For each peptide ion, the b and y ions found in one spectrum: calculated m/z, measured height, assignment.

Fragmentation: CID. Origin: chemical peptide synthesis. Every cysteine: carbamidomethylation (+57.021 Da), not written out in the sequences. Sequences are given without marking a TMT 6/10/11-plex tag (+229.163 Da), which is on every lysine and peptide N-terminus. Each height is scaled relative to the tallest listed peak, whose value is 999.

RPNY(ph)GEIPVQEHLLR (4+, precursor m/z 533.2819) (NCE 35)
175.119(50)(y1) 223.134(20)(y5 3+) 269.677(100)(y4 2+) 288.203(80)(y2)
299.187(10)(b3 2+) 331.194(10)(y8 3+) 334.198(20)(y5 2+) 368.889(20)(y9 3+)
386.271(60)(b1) 398.227(30)(y6 2+) 401.287(170)(y3) 411.903(20)(y10 3+)
420.702(30)(b4 2+) 430.910(20)(y11 3+) 447.761(30)(y7 2+) 449.213(40)(b5 2+)
483.324(50)(b2) 496.288(180)(y8 2+) 511.920(110)(y12 3+) 513.734(669)(b6 2+)
538.346(120)(y4) 552.830(10)(y9 2+) 570.276(999)(b7 2+) 577.280(140)(b12 3+)
582.285(30)(y14 3+) 597.367(50)(b3) 614.975(90)(b13 3+) 617.351(10)(y10 2+)
618.802(100)(b8 2+) 645.862(20)(y11 2+) 652.670(60)(b14 3+) 667.389(290)(y5)
668.337(400)(b9 2+) 732.366(110)(b10 2+) 795.447(250)(y6) 796.887(170)(b11 2+)
872.925(10)(y14 2+) 894.516(30)(y7) 991.568(10)(y8) 1026.461(50)(b6)
1139.545(70)(b7)

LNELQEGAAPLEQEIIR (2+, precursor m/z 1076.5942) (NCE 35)
343.254(70)(b1) 401.287(80)(y3) 457.297(130)(b2) 530.330(40)(y4)
586.340(430)(b3) 658.388(300)(y5) 699.424(350)(b4) 783.928(10)(y14 2+)
787.431(90)(y6) 827.482(440)(b5) 900.515(30)(y7) 956.525(679)(b6)
997.568(999)(y8) 1013.547(330)(b7) 1068.605(260)(y9) 1084.584(410)(b8)
1139.642(180)(y10) 1155.621(999)(b9) 1196.663(909)(y11) 1252.673(10)(b10)
1325.706(410)(y12) 1365.758(90)(b11) 1453.765(330)(y13) 1494.800(190)(b12)
1566.849(380)(y14) 1622.859(30)(b13) 1695.891(90)(y15) 1751.901(80)(b14)
1809.934(240)(y16) 1864.985(50)(b15) 1978.069(110)(b16)

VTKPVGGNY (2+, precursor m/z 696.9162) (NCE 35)
329.239(140)(b1) 410.167(20)(y4) 430.286(70)(b2) 442.802(40)(b4 2+)
482.277(20)(y7 2+) 492.336(350)(b5 2+) 520.847(160)(b6 2+) 532.801(20)(y8 2+)
549.358(220)(b7 2+) 606.288(999)(y6) 787.544(290)(b3) 884.597(10)(b4)
963.546(100)(y7) 983.665(50)(b5) 1040.687(20)(b6) 1064.594(340)(y8)
1097.708(20)(b7)

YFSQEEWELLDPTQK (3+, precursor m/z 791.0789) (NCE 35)
351.721(240)(y4 2+) 376.276(133)(y1) 393.234(13)(b1) 409.234(40)(y5 2+)
465.777(13)(y6 2+) 504.334(80)(y2) 522.319(40)(y7 2+) 540.302(53)(b2)
586.840(40)(y8 2+) 605.382(67)(y3) 627.334(13)(b3) 679.880(27)(y9 2+)
702.435(999)(y4) 755.393(67)(b4) 817.462(839)(y5) 884.435(107)(b5)
930.546(160)(y6) 990.002(13)(y14 2+) 1013.478(306)(b6) 1043.630(40)(y7)
1199.557(107)(b7) 1328.600(160)(b8) 1441.684(40)(b9) 1554.768(40)(b10)
1669.795(120)(b11)

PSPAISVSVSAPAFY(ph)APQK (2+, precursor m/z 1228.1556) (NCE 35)
376.276(150)(y1) 414.255(140)(b2) 504.334(20)(y2) 511.308(20)(b3)
582.345(200)(b4) 601.387(999)(y3) 672.424(350)(y4) 694.844(20)(y10 2+)
695.429(430)(b5) 782.461(300)(b6) 837.429(20)(y13 2+) 880.945(30)(y14 2+)
881.529(539)(b7) 915.454(230)(y5) 968.561(450)(b8) 1021.532(30)(y17 2+)
1062.522(270)(y6) 1065.048(60)(y18 2+) 1067.630(619)(b9) 1133.559(290)(y7)
1154.662(809)(b10) 1230.612(140)(y8) 1301.649(250)(y9) 1322.752(40)(b12)
1388.681(749)(y10) 1393.789(170)(b13) 1487.750(120)(y11) 1540.857(130)(b14)
1574.782(410)(y12) 1673.850(100)(y13) 1760.882(270)(y14) 1783.887(140)(b15)
1854.924(340)(b16) 1873.966(50)(y15) 1945.003(50)(y16)

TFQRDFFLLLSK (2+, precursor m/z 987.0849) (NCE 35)
376.276(357)(y1) 463.308(500)(y2) 478.286(71)(b2) 576.392(428)(y3)
586.309(71)(b7 2+) 606.345(71)(b3) 642.851(143)(b8 2+) 689.476(428)(y4)
699.393(285)(b9 2+) 755.935(143)(b10 2+) 762.446(143)(b4) 799.451(143)(b11 2+)
802.560(214)(y5) 821.980(143)(y11 2+) 877.473(785)(b5) 949.628(285)(y6)
1024.541(143)(b6) 1096.697(999)(y7) 1171.610(143)(b7) 1211.724(357)(y8)
1284.694(285)(b8) 1397.778(428)(b9) 1510.862(428)(b10) 1597.894(214)(b11)

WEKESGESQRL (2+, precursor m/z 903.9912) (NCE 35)
288.203(10)(y2) 388.698(40)(y7 2+) 416.262(120)(y3) 503.294(370)(y4)
545.292(210)(b2) 559.816(30)(b5 2+) 588.327(20)(b6 2+) 632.336(380)(y5)
652.848(120)(b7 2+) 689.358(80)(y6) 696.364(140)(b8 2+) 760.393(160)(b9 2+)
776.390(569)(y7) 838.444(999)(b10 2+) 1031.593(480)(b4) 1118.625(70)(b5)
1175.646(60)(b6) 1262.690(250)(y9) 1304.689(490)(b7) 1391.733(170)(y10)
1519.779(80)(b9)

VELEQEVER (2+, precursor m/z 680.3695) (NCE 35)
304.162(40)(y2) 329.239(290)(b1) 330.669(30)(y5 2+) 403.230(500)(y3)
458.281(609)(b2) 532.273(60)(y4) 571.365(250)(b3) 660.331(509)(y5)
700.408(679)(b4) 789.374(160)(y6) 828.466(270)(b5) 902.458(529)(y7)
957.509(999)(b6) 1031.500(639)(y8) 1056.578(480)(b7) 1185.620(659)(b8)